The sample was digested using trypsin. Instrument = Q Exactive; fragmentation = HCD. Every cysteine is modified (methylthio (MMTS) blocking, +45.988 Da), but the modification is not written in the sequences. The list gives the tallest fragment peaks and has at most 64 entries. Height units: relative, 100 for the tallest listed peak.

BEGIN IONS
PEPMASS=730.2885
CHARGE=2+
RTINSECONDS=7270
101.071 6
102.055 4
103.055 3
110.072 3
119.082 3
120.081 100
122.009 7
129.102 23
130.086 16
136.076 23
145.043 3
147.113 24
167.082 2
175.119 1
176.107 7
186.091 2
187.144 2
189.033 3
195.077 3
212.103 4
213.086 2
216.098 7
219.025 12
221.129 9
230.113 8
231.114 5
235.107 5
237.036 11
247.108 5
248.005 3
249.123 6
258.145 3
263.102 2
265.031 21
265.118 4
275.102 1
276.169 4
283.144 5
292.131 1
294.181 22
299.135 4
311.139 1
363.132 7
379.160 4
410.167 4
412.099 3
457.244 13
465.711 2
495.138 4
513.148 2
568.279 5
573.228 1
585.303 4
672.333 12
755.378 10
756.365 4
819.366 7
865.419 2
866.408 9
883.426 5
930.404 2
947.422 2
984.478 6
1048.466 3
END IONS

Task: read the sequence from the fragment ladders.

With m/z 730.2885 and charge 2+, the precursor has a neutral mass of 1458.562 Da.

y fragments, read from the C-terminus, starting with one water and one proton (19.018):
y1 147.113: +128.095 = K
y2 294.181: +147.068 = F
y3 457.244: +163.063 = Y
y4 585.303: +128.059 = Q
y5 672.333: +87.030 = S
y6 819.366: +147.033 = M(+15.99)
y7 947.422: +128.056 = Q
The last y ion falls 512.15 short of MH+, which corresponds to a gap that this step does not resolve

The b series goes from the N-terminus, and its starting value is a proton (1.007):
b2 265.031: +264.024 = a gap that could be C(+45.99) + D
b3 412.099: +147.068 = F
b4 513.148: +101.049 = T

Result: [264.024]FTQM[+15.9949]SQYFK, incomplete where a mass is shown.

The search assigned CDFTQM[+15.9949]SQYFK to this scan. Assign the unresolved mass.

The gap of 264.024 is C[+45.9877]D, calculated 264.024.
The peptide's calculated mass is 1458.562 Da.

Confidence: secure
Matched peaks:
m/z 101.071: imm(Q)
m/z 120.081: imm(F)
m/z 122.009: a1
m/z 129.102: y1-H2O
m/z 130.086: y1-NH3
m/z 136.076: imm(Y)
m/z 147.113: y1
m/z 212.103: int. TQ-H2O
m/z 216.098: int. SQ
m/z 221.129: int. FT-CO
m/z 230.113: int. TQ
m/z 231.114: int. FT-H2O
m/z 235.107: int. DF-CO
m/z 237.036: a2
m/z 249.123: int. FT
m/z 263.102: int. DF
m/z 265.031: b2
m/z 276.169: y2-H2O
m/z 283.144: int. YF-CO
m/z 292.131: int. QY
m/z 294.181: y2
m/z 311.139: int. YF
m/z 363.132: int. QM[+15.9949]S
m/z 379.160: int. SQY
m/z 412.099: b3
m/z 457.244: y3
m/z 495.138: b4-H2O
m/z 513.148: b4
m/z 568.279: y4-NH3
m/z 585.303: y4
m/z 672.333: y5
m/z 819.366: y6
m/z 883.426: y7-CH4SO
m/z 930.404: y7-NH3
m/z 947.422: y7
m/z 984.478: y8-CH4SO